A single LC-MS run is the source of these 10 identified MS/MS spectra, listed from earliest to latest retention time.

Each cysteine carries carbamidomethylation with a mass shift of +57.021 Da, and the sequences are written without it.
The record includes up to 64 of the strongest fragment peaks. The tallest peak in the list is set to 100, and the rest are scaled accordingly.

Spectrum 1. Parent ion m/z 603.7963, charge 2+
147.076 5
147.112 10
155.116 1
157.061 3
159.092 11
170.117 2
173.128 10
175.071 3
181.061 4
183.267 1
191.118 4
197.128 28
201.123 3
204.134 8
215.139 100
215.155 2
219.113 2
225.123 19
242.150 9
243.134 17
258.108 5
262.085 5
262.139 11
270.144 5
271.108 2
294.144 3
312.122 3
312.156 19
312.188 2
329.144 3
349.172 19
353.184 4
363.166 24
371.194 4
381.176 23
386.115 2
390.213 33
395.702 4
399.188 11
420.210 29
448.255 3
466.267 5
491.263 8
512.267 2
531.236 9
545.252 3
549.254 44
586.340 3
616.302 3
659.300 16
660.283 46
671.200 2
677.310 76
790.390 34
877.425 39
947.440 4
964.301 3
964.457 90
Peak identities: 147.112 -> y(1) +K; 262.139 -> y(2) +D; 349.172 -> y(3) +S; 420.210 -> y(4) +A; 549.254 -> y(5) +E; 677.310 -> y(6) +Q; 790.390 -> y(7) +I; 395.702 -> y(7) 2+; 877.425 -> y(8) +S; 964.457 -> y(9) +S; 243.134 -> b(2) +EL; 531.236 -> y(5)-H2O; 659.300 -> y(6)-H2O; 660.283 -> y(6)-NH3; 947.440 -> y(9)-NH3; 225.123 -> b(2)-H2O; 312.156 -> b(3)-H2O; 399.188 -> b(4)-H2O; 512.267 -> b(5)-H2O; 215.139 -> a(2); 147.076 -> internal-SS-CO; 157.061 -> internal-SS-H2O; 173.128 -> internal-LS-CO; 175.071 -> internal-SS; 201.123 -> internal-LS; 242.150 -> internal-IQ; 258.108 -> internal-QE; 329.144 -> internal-QEA; 353.184 -> internal-IQE-H2O; 371.194 -> internal-IQE
Putative peptide: ELSSIQEASDK [99%]
Calculated monoisotopic mass: 1205.5776 Da
Precursor mass error: +0.4 ppm
Intensity explained: 77%
Protein: DNA starvation/stationary phase protection protein (B9G79_06210, A0A1Z3N6U9)

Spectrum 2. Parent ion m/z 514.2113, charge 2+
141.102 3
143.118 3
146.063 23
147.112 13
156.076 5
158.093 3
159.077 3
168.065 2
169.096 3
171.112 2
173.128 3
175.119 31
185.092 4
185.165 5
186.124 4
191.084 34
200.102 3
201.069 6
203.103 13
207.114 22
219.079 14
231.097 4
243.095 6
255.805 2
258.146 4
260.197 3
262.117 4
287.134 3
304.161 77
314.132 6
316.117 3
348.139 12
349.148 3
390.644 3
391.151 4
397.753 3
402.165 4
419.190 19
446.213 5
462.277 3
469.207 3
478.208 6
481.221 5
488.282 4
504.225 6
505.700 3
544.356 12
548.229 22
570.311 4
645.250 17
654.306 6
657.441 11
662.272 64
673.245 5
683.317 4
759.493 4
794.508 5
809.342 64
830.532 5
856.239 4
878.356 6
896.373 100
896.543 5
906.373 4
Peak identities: 175.119 -> y(1) +R; 304.161 -> y(2) +E; 419.190 -> y(3) +D; 548.229 -> y(4) +E; 662.272 -> y(5) +N; 809.342 -> y(6) +F; 896.373 -> y(7) +S; 219.079 -> b(2) +MS; 158.093 -> y(1)-NH3; 287.134 -> y(2)-NH3; 402.165 -> y(3)-NH3; 645.250 -> y(5)-NH3; 878.356 -> y(7)-H2O; 201.069 -> b(2)-H2O; 348.139 -> b(3)-H2O; 191.084 -> a(2); 505.700 -> parent-NH3 2+; 262.117 -> internal-FN; 349.148 -> internal-SFN
Putative peptide: MSFNEDER [99%]
Calculated monoisotopic mass: 1026.4077 Da
Precursor mass error: +0.4 ppm
Intensity explained: 66%

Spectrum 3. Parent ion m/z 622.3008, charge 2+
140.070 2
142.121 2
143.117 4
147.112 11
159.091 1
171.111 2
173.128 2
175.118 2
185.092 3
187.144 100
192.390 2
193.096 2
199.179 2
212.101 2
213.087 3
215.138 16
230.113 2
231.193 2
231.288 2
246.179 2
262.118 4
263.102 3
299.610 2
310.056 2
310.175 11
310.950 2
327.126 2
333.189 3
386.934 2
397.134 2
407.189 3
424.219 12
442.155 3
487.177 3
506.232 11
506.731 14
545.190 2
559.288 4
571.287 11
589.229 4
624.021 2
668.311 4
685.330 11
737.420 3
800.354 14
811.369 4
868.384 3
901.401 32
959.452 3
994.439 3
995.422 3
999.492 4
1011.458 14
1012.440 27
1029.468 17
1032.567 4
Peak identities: 147.112 -> y(1) +K; 310.175 -> y(2) +Y; 424.219 -> y(3) +N; 571.287 -> y(4) +F; 685.330 -> y(5) +N; 800.354 -> y(6) +D; 901.401 -> y(7) +T; 1029.468 -> y(8) +Q; 215.138 -> b(2) +TL; 407.189 -> y(3)-NH3; 668.311 -> y(5)-NH3; 1011.458 -> y(8)-H2O; 1012.440 -> y(8)-NH3; 506.232 -> y(8)-H2O 2+; 187.144 -> a(2); 212.101 -> internal-QT-H2O; 230.113 -> internal-QT; 262.118 -> internal-NF
Putative peptide: TLQTDNFNYK [99%]
Calculated monoisotopic mass: 1242.5881 Da
Precursor mass error: -0.8 ppm
Intensity explained: 73%
Protein: Penicillin G acylase (Bd2313, Q6MKS0)

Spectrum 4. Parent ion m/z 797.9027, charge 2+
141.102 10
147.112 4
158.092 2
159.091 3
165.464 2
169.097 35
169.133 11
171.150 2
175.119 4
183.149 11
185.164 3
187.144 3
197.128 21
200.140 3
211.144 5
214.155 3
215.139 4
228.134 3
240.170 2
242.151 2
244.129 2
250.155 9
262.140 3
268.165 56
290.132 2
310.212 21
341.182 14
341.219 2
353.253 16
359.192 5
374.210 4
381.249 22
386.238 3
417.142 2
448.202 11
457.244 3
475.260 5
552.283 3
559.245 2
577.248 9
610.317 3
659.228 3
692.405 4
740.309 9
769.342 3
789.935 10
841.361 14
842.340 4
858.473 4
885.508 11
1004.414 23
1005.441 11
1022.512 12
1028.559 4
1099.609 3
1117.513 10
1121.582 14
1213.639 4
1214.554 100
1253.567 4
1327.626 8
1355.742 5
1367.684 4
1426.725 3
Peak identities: 147.112 -> y(1) +K; 262.140 -> y(2) +D; 448.202 -> y(4) +GE; 577.248 -> y(5) +E; 740.309 -> y(6) +Y; 841.361 -> y(7) +T; 1004.414 -> y(8) +Y; 1117.513 -> y(9) +I; 559.245 -> y(9) 2+; 1214.554 -> y(10) +P; 1327.626 -> y(11) +L; 1426.725 -> y(12) +V; 169.097 -> b(2) +AP; 268.165 -> b(3) +V; 381.249 -> b(4) +L; 244.129 -> y(2)-H2O; 250.155 -> b(3)-H2O; 141.102 -> a(2); 240.170 -> a(3); 353.253 -> a(4); 169.133 -> internal-PV-CO; 183.149 -> internal-LP-CO; 197.128 -> internal-PV; 211.144 -> internal-LP; 310.212 -> internal-PVL; 374.210 -> internal-PIY
Putative peptide: APVLPIYTYEGEDK [99%]
Calculated monoisotopic mass: 1593.7926 Da
Precursor mass error: -1.1 ppm
Intensity explained: 71%
Protein: Lipid A biosynthesis lauroyl acyltransferase (B9G79_11340, A0A1Z3N9G6)

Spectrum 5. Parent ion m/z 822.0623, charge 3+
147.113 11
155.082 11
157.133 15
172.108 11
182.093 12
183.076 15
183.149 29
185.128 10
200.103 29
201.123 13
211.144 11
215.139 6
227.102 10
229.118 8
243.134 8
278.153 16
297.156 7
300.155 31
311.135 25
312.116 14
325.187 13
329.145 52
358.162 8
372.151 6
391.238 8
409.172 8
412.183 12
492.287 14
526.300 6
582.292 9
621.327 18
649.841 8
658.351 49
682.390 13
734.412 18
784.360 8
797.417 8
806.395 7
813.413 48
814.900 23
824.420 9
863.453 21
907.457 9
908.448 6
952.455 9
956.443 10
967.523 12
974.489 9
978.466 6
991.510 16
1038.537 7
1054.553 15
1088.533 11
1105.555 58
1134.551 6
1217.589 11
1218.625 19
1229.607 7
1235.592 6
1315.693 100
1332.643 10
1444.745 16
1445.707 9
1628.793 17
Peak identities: 147.113 -> y(1) +K; 526.300 -> y(4) +EHI; 682.390 -> y(6) +GV; 797.417 -> y(7) +D; 967.523 -> y(9) +GL; 1054.553 -> y(10) +S; 1332.643 -> y(12) +DY; 1628.793 -> y(15) +PAQ; 814.900 -> y(15) 2+; 185.128 -> b(2) +AL; 300.155 -> b(3) +D; 157.133 -> a(2)
Putative peptide: ALDIEYMPAQDYSGLDGVEHIK [90%]
Calculated monoisotopic mass: 2463.1628 Da
Precursor mass error: +0.9 ppm
Intensity explained: 17%
Protein: UvrABC system protein A (B9G79_17500, A0A1Z3NCS7)
Another precursor seems to contribute: QAEPINQEIETLMK (2+), giving 200.103 -> b(2); 278.153 -> y(2); 329.145 -> b(3); 391.238 -> y(3); 492.287 -> y(4); 621.327 -> y(5); 734.412 -> y(6); 863.453 -> y(7); 991.510 -> y(8); 1105.555 -> y(9); 1315.693 -> y(11); 1444.745 -> y(12)

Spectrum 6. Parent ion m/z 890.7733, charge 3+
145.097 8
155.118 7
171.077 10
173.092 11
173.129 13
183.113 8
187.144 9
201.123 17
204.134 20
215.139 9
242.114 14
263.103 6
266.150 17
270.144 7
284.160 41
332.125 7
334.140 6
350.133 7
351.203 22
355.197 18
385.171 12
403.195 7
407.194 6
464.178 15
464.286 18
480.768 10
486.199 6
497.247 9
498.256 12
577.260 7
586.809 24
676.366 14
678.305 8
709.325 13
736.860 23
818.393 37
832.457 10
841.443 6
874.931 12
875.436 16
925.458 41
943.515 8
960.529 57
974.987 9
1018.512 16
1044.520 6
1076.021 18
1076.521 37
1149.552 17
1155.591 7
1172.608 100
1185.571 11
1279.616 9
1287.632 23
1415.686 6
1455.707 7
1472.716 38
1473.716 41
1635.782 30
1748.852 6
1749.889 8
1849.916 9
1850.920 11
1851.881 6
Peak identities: 204.134 -> y(2) +GK; 351.203 -> y(3) +F; 464.286 -> y(4) +I; 676.366 -> y(6) +PD; 832.457 -> y(7) +R; 960.529 -> y(8) +Q; 480.768 -> y(8) 2+; 1172.608 -> y(10) +PD; 586.809 -> y(10) 2+; 1287.632 -> y(11) +D; 1415.686 -> y(12) +Q; 1472.716 -> y(13) +G; 736.860 -> y(13) 2+; 1635.782 -> y(14) +Y; 818.393 -> y(14) 2+; 1748.852 -> y(15) +L; 874.931 -> y(15) 2+; 1849.916 -> y(16) +T; 925.458 -> y(16) 2+; 974.987 -> y(17) 2+ +V; 1018.512 -> y(18) 2+ +S; 1076.021 -> y(19) 2+ +D; 1149.552 -> y(20) 2+ +F; 201.123 -> b(2) +LS; 1155.591 -> y(10)-NH3; 1455.707 -> y(13)-NH3; 183.113 -> b(2)-H2O; 284.160 -> b(3)-H2O; 355.197 -> b(4)-H2O; 173.129 -> a(2); 145.097 -> internal-TA-CO; 173.092 -> internal-TA; 187.144 -> internal-TL-CO; 215.139 -> internal-TL; 263.103 -> internal-FD; 332.125 -> internal-FDS-H2O; 334.140 -> internal-AFD; 350.133 -> internal-FDS; 407.194 -> internal-STAF; 464.178 -> internal-YGQD; 497.247 -> internal-PDQR; 709.325 -> internal-PDQRPD; 875.436 -> y(15) 2+ iso1; 1076.521 -> y(19) 2+ iso1; 1473.716 -> y(13) iso1; 1850.920 -> y(16) iso1
Putative peptide: LSTAFDSVTLYGQDPDQRPDIFGK [99%]
Calculated monoisotopic mass: 2669.2973 Da
Precursor mass error: +0.3 ppm
Intensity explained: 85%
Protein: Fused isobutyryl-CoA mutase (icmF, A0A162G9V9)

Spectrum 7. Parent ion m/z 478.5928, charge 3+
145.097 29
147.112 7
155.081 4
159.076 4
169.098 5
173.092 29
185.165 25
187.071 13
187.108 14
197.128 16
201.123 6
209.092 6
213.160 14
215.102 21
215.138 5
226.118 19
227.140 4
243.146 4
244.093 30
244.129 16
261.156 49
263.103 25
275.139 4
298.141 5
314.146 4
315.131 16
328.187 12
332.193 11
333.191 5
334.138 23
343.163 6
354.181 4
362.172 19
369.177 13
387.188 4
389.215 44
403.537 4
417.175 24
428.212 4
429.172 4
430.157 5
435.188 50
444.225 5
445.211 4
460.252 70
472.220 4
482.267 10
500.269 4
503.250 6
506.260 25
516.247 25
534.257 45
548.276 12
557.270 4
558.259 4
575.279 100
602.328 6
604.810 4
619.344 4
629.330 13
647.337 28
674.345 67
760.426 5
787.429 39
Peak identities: 147.112 -> y(1) +K; 261.156 -> y(2) +N; 332.193 -> y(3) +A; 389.215 -> y(4) +G; 460.252 -> y(5) +A; 575.279 -> y(6) +D; 674.345 -> y(7) +V; 787.429 -> y(8) +L; 173.092 -> b(2) +TA; 435.188 -> b(4) +FD; 534.257 -> b(5) +V; 647.337 -> b(6) +I; 760.426 -> b(7) +L; 243.146 -> y(2)-H2O; 244.129 -> y(2)-NH3; 557.270 -> y(6)-H2O; 155.081 -> b(2)-H2O; 417.175 -> b(4)-H2O; 516.247 -> b(5)-H2O; 629.330 -> b(6)-H2O; 145.097 -> a(2); 506.260 -> a(5); 619.344 -> a(6); 159.076 -> internal-DA-CO; 185.165 -> internal-VI-CO; 187.071 -> internal-DA; 187.108 -> internal-DV-CO; 213.160 -> internal-VI; 215.102 -> internal-DV; 244.093 -> internal-DAG; 263.103 -> internal-FD; 314.146 -> internal-AGAN; 315.131 -> internal-DAGA; 328.187 -> internal-DVI; 334.138 -> internal-AFD; 343.163 -> internal-VDAG; 362.172 -> internal-FDV
Putative peptide: TAFDVILVDAGANK [99%]
Calculated monoisotopic mass: 1432.7562 Da
Precursor mass error: +0.3 ppm
Intensity explained: 84%
Protein: Large ribosomal subunit protein bL12 (rplL, Q6MJ06)

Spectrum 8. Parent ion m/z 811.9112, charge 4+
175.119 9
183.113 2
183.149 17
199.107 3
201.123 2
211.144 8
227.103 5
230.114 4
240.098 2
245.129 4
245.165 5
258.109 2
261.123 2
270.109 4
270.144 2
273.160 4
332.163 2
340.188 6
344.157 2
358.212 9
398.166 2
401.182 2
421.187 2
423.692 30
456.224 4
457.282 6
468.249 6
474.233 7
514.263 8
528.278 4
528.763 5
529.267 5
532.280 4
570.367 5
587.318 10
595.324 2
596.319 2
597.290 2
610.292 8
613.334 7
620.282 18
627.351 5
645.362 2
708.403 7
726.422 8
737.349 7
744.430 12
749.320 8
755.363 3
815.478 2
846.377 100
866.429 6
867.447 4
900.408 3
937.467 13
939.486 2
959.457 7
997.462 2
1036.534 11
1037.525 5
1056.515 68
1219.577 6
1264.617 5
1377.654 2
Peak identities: 175.119 -> y(1) +R; 421.187 -> y(3) +MD; 620.282 -> y(5) +AQ; 749.320 -> y(6) +E; 846.377 -> y(7) +P; 423.692 -> y(7) 2+; 959.457 -> y(8) +L; 1056.515 -> y(9) +P; 528.763 -> y(9) 2+; 1219.577 -> y(10) +Y; 610.292 -> y(10) 2+; 1377.654 -> y(12) +GT; 201.123 -> b(2) +LS; 532.280 -> b(5) +SPF; 645.362 -> b(6) +L; 744.430 -> b(7) +V; 183.113 -> b(2)-H2O; 270.144 -> b(3)-H2O; 514.263 -> b(5)-H2O; 627.351 -> b(6)-H2O; 726.422 -> b(7)-H2O; 183.149 -> internal-PL-CO; 199.107 -> internal-PE-CO; 211.144 -> internal-PL; 227.103 -> internal-PE; 230.114 -> internal-TQ; 240.098 -> internal-EQ-H2O; 245.129 -> internal-PF; 258.109 -> internal-EQ; 261.123 -> internal-YP; 332.163 -> internal-SPF; 340.188 -> internal-PLE; 344.157 -> internal-TQN; 358.212 -> internal-PFL; 457.282 -> internal-PFLV; 468.249 -> internal-PLEQ; 570.367 -> internal-PFLVL; 597.290 -> internal-PLEQE; 529.267 -> y(9) 2+ iso1
Putative peptide: LSSPFLVLATQNPLEQEGTYPLPEAQMDR [90%]
Calculated monoisotopic mass: 3243.6122 Da
Precursor mass error: +1.1 ppm
Intensity explained: 76%
Protein: ATPase (B9G79_05365, A0A1Z3ND71)

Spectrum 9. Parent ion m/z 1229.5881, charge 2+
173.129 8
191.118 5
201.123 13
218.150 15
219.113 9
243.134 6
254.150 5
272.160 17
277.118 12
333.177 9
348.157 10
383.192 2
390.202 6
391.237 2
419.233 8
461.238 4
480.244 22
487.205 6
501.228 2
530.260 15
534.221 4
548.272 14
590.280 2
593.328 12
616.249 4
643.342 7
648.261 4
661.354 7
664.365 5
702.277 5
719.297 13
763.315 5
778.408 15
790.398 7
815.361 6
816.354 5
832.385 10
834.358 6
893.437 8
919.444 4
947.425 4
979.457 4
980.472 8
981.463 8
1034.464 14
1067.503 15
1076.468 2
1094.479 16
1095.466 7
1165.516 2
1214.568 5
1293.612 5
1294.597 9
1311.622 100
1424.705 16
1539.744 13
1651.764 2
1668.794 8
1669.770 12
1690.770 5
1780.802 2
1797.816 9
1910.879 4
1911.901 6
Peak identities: 218.150 -> y(2) +AK; 333.177 -> y(3) +D; 480.244 -> y(4) +F; 593.328 -> y(5) +I; 664.365 -> y(6) +A; 778.408 -> y(7) +N; 893.437 -> y(8) +D; 980.472 -> y(9) +S; 1067.503 -> y(10) +S; 1214.568 -> y(11) +F; 1311.622 -> y(12) +P; 1424.705 -> y(13) +L; 1539.744 -> y(14) +D; 1797.816 -> y(16) +EE; 201.123 -> b(2) +SL; 272.160 -> b(3) +A; 419.233 -> b(4) +F; 548.272 -> b(5) +E; 661.354 -> b(6) +L; 790.398 -> b(7) +E; 919.444 -> b(8) +E; 1034.464 -> b(9) +D; 1293.612 -> y(12)-H2O; 1294.597 -> y(12)-NH3; 1651.764 -> y(15)-NH3; 1780.802 -> y(16)-NH3; 254.150 -> b(3)-H2O; 530.260 -> b(5)-H2O; 643.342 -> b(6)-H2O; 173.129 -> a(2); 391.237 -> a(4); 191.118 -> internal-AF-CO; 219.113 -> internal-AF; 243.134 -> internal-EL; 277.118 -> internal-FE; 348.157 -> internal-AFE; 390.202 -> internal-FEL; 461.238 -> internal-LAFE; 487.205 -> internal-LEED; 534.221 -> internal-PFSSD; 648.261 -> internal-PFSSDN
Putative peptide: SLAFELEEDLPFSSDNAIFDAK [99%]
Calculated monoisotopic mass: 2457.1588 Da
Precursor mass error: +1.2 ppm
Intensity explained: 77%
Protein: Pilus assembly protein PilM (B9G79_10940, A0A1Z3N9A0)

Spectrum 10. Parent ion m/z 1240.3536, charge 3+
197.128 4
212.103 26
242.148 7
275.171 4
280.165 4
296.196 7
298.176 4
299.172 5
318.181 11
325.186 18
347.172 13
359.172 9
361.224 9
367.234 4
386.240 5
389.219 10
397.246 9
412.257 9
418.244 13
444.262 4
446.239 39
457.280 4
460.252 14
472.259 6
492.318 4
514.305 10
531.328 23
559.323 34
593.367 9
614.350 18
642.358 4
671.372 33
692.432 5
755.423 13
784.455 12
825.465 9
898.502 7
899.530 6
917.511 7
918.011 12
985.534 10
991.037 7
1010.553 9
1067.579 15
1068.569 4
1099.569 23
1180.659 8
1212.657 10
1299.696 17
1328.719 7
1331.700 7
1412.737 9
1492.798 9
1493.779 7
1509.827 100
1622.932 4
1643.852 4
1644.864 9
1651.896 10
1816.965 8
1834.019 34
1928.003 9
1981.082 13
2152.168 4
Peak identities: 275.171 -> y(2) +QK; 614.350 -> y(5) +PEL; 671.372 -> y(6) +G; 784.455 -> y(7) +L; 898.502 -> y(8) +N; 985.534 -> y(9) +S; 1099.569 -> y(10) +N; 1212.657 -> y(11) +I; 1299.696 -> y(12) +S; 1509.827 -> y(14) +PL; 755.423 -> y(14) 2+; 1622.932 -> y(15) +I; 1834.019 -> y(17) +PN; 917.511 -> y(17) 2+; 1981.082 -> y(18) +F; 991.037 -> y(18) 2+; 318.181 -> b(3) +AVF; 389.219 -> b(4) +A; 446.239 -> b(5) +G; 559.323 -> b(6) +I; 299.172 -> y(5)-NH3 2+; 1492.798 -> y(14)-NH3; 1816.965 -> y(17)-NH3; 1067.579 -> y(20)-NH3 2+; 361.224 -> a(4); 418.244 -> a(5); 531.328 -> a(6); 197.128 -> internal-PV; 212.103 -> internal-PN; 242.148 -> internal-LQ; 280.165 -> internal-PLS-H2O; 296.196 -> internal-PVV; 298.176 -> internal-PLS; 325.186 -> internal-PNI; 359.172 -> internal-FPN; 367.234 -> internal-GIPV; 397.246 -> internal-PVVT; 472.259 -> internal-IFPN; 918.011 -> y(17) 2+ iso1
Putative peptide: AVFAGIPVVTLTVDGQGIFPNIPLSINSNLGPELQK [90%]
Calculated monoisotopic mass: 3718.0345 Da
Precursor mass error: +1.2 ppm
Intensity explained: 77%
Protein: TIGR03545 family protein (Bd2946, Q6MJ40)

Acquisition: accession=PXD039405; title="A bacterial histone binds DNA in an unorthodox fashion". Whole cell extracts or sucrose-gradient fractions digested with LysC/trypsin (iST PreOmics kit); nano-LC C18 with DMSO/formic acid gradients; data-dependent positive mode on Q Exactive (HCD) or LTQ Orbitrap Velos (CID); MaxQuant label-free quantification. Experimental condition: organism: Bdellovibrio bacteriovorus; material: cells; extract: whole cell extract; method: Q Exactive, HCD, 120 min gradient. Proteins were cut into peptides with trypsin. How were the ions fragmented? By HCD.